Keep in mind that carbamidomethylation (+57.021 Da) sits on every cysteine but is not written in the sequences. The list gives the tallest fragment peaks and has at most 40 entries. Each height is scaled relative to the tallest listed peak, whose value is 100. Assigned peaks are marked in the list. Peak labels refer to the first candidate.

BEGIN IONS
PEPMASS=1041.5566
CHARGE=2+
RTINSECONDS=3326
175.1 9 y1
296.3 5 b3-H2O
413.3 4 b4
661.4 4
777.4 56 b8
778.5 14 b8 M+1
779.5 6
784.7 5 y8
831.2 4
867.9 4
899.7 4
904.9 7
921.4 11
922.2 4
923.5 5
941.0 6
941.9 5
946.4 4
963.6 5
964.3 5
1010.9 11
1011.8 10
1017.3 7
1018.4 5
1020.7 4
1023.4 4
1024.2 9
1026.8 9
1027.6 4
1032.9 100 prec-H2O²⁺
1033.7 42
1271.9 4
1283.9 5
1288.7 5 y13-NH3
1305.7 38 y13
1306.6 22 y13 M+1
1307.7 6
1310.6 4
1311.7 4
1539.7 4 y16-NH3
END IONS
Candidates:
1. ISLVLGGDHSLAIGSISGHAR with a sodium ion in place of a proton (+21.982 Da); the site is not settled	0.40

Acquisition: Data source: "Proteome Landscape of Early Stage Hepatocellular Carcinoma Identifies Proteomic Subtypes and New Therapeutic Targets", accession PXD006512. The sample derives from Homo sapiens. Protease for the digest: trypsin. Instrument: Orbitrap Fusion, HCD. Expect fragment mass errors of up to 0.5 m/z.